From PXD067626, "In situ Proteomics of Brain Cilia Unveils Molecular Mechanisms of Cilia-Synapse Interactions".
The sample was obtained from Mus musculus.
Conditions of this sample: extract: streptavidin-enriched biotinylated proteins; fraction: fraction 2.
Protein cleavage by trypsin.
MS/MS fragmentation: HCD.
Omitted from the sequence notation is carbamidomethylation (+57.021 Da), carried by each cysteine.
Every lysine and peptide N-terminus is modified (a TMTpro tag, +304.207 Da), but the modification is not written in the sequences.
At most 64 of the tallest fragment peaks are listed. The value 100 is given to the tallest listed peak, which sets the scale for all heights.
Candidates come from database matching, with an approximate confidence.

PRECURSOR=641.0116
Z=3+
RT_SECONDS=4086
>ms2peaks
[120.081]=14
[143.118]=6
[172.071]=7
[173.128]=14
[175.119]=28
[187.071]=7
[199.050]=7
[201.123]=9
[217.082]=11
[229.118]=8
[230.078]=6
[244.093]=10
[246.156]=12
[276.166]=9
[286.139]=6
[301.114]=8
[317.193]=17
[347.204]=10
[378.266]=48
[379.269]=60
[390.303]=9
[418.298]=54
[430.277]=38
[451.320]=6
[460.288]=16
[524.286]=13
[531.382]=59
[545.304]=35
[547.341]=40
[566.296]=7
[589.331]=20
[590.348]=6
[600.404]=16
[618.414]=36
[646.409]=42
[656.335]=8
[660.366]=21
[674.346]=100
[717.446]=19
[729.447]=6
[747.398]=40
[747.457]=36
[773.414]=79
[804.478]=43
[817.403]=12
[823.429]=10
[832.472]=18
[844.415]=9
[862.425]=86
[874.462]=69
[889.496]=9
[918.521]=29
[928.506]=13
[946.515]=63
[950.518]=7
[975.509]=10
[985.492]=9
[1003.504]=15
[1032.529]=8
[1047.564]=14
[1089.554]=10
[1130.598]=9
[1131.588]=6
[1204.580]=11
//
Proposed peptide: IISEGNETVEDIAAR
Match probability: 99%
Modified residues: only the fixed ones; Formula: C75[13C]7H138N20[15N]2O30; Error: +0.3 ppm; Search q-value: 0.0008; Observed mass: 1920.013 Da; Termini: one end was not made by the enzyme
Peaks accounted for: y6 = 674.346, y7 = 773.414, y8 = 874.462, b2 = 531.382, b1 = 418.298, b5 = 804.478, y4 = 430.277, b4 = 747.457, b3 = 618.414, y5 = 545.304, b6 = 918.521, y1 = 175.119, y3 = 317.193, b3-H2O = 600.404, y9 = 1003.504, b7 = 1047.564, IS-CO internal = 173.128, y2 = 246.156, SE internal = 217.082, NE internal = 244.093, a1 = 390.303, b8-H2O = 1130.598, y9-H2O = 985.492, IS internal = 201.123, EGN internal = 301.114, VE internal = 229.118, y6-H2O = 656.335, GN internal = 172.071, EG internal = 187.071, b8-NH3 = 1131.588, b4-H2O = 729.447